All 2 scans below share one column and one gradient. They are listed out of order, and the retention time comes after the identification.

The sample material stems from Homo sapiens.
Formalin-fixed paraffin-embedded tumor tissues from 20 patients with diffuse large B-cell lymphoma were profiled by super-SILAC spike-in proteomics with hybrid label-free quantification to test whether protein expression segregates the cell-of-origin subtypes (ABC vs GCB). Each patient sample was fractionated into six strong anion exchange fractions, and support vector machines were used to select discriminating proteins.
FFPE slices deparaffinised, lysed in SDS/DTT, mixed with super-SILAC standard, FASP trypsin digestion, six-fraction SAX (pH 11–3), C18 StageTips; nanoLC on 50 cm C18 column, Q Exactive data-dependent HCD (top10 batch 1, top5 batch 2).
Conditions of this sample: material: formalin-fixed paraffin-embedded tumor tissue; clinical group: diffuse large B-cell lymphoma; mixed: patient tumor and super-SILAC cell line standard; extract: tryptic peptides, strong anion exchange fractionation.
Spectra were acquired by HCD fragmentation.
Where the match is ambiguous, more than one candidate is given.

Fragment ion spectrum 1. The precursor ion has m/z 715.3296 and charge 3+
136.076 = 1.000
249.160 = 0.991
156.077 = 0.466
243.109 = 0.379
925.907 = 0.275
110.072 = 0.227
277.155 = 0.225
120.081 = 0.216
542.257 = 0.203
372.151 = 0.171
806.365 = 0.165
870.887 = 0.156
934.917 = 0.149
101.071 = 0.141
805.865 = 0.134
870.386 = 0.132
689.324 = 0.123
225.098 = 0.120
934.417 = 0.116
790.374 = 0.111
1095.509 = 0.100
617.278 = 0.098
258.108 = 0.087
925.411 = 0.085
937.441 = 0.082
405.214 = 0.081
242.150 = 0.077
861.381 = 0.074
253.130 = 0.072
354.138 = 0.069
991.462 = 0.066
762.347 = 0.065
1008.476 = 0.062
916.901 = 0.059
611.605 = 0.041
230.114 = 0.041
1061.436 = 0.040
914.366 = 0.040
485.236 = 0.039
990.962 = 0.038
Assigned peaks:
156.077: y1
243.109: y2
372.151: y3
485.236: y4
542.257: y5
689.324: y6
790.374: y7
937.441: y8
1008.476: y9
1095.509: y10
762.347: y14++
805.865: y15++
870.386: y16++
934.417: y17++
990.962: y18++
277.155: b2
405.214: b3
225.098: y2-H2O
354.138: y3-H2O
861.381: y16-H2O++
925.411: y17-H2O++
925.907: y17-NH3++
249.160: a2
230.114: int(QE-CO)
242.150: int(LQ)
258.108: int(QE)
101.071: immonium Q
110.072: immonium H
120.081: immonium F
136.076: immonium Y
806.365: y15++ iso1
870.887: y16++ iso1
934.917: y17++ iso1
991.462: y18++ iso1
Best candidate: YLQESGFSHSAFTFGIESH
Confidence: firm
RT (min): 122.3

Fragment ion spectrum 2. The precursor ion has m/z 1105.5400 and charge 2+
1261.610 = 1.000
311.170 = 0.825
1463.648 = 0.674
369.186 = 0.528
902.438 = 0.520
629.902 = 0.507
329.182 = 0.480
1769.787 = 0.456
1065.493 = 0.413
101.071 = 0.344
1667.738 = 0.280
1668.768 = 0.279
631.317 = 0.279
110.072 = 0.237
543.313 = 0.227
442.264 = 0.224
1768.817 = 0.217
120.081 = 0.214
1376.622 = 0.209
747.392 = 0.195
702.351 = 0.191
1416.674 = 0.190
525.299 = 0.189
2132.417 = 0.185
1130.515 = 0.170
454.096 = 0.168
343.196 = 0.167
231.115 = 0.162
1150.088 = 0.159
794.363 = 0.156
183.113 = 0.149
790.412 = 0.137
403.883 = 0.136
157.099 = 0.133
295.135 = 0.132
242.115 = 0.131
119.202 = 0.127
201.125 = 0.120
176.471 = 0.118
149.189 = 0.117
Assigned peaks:
369.186: y3
631.317: y5
702.351: y6
902.438: y8
1065.493: y9
1261.610: y11
1376.622: y12
1463.648: y13
1667.738: y15
1768.817: y16
201.125: b2
329.182: b3
442.264: b4
543.313: b5
747.392: b7
183.113: b2-H2O
311.170: b3-H2O
525.299: b5-H2O
343.196: int(TQL)
101.071: immonium Q
110.072: immonium H
120.081: immonium F
Best candidate: VTQLTGFSDPVYAEAYVHVN
Confidence: firm
RT (min): 143.4